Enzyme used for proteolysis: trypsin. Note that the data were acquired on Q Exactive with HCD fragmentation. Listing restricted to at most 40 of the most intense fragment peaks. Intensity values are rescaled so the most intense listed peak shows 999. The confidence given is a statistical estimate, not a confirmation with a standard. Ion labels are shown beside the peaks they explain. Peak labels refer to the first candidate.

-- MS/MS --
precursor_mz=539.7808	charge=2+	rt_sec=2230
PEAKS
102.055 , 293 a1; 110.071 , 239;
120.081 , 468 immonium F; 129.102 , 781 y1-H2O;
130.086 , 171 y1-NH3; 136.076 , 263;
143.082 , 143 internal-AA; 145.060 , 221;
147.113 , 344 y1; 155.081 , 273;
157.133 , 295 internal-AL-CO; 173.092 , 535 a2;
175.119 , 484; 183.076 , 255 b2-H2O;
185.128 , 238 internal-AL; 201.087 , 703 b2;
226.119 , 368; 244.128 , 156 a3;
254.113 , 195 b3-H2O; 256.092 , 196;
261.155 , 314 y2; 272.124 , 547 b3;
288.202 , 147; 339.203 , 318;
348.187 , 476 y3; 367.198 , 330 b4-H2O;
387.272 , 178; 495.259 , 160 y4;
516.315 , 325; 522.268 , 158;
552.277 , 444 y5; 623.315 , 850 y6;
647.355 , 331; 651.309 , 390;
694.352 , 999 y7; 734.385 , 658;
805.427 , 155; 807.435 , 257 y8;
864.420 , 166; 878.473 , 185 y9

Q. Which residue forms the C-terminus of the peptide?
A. That is lysine (K).

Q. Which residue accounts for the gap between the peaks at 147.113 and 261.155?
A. Gap of 114.042 observed, consistent with residue mass 114.043 for asparagine (N).

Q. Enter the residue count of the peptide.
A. The peptide has 11 residues.

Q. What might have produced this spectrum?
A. EAALAAGFSNK, 99%

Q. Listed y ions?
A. y1, y2, y3, y4, y5, y6, y7, y8 and y9.

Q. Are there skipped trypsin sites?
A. No.

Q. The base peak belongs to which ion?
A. m/z 694.352 corresponds to y7, i.e. the last 7 residues (AAGFSNK), charge 1+.